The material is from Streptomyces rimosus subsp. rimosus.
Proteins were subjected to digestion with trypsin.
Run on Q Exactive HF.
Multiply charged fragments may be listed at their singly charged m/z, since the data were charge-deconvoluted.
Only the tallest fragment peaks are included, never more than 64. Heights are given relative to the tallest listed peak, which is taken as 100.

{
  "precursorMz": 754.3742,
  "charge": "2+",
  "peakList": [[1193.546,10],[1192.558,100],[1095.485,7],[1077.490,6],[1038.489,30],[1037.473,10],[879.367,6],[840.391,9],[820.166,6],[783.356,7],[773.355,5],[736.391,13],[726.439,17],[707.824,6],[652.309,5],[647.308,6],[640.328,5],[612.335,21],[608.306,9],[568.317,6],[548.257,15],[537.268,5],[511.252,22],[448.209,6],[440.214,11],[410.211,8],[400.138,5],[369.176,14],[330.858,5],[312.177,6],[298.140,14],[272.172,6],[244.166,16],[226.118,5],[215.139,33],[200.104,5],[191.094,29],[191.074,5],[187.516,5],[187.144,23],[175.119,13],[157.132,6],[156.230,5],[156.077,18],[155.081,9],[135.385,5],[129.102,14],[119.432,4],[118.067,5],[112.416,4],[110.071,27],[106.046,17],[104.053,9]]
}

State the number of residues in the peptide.
Its length is 15 residues.

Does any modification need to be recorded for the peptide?
No.

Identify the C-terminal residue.
Histidine, symbol H.

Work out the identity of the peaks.
y1 +H = 156.077 | y7 = 783.356 | y8 +G = 840.391 | y10 +PT = 1038.489 | y11++ +G = 548.257 | y12 +P = 1192.558 | y13++ +T = 647.308 | b2 +TI = 215.139 | y11-H2O = 1077.490 | a2 = 187.144 | int. PG = 155.081 | int. PTGPTG = 511.252 | imm(H) = 110.071

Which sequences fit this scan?
#1 TITPGPTGPTGKEDH: 0.99

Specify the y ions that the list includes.
y1, y7, y8, y10, y11, y12 and y13.